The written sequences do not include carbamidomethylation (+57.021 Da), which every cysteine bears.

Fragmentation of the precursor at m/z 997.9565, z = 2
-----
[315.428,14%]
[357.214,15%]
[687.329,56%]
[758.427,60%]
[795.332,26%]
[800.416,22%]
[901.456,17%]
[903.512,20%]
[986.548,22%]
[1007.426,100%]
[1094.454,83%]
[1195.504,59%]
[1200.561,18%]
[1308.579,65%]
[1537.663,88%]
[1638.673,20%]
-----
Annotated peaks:
795.332,y8
1007.426,y10 +PD
1094.454,y11 +S
1195.504,y12 +T
1308.579,y13 +L
1537.663,y16 +GGD
1638.673,y17 +T
357.214,b3 +KDL
687.329,b7
800.416,b8 +L
901.456,b9 +T
1200.561,b12 +SPD
Candidate: KDLTGGDLTSPDASASSCGR - good
Mods: only the fixed ones | Monoisotopic mass: 1993.9011 Da | Mass error: -1.3 ppm | Share of listed intensity explained: 83% | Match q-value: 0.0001

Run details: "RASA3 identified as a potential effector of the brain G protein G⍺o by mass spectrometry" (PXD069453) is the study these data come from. organism=Mus musculus. Protease: trypsin. Acquisition was done on Q Exactive Plus.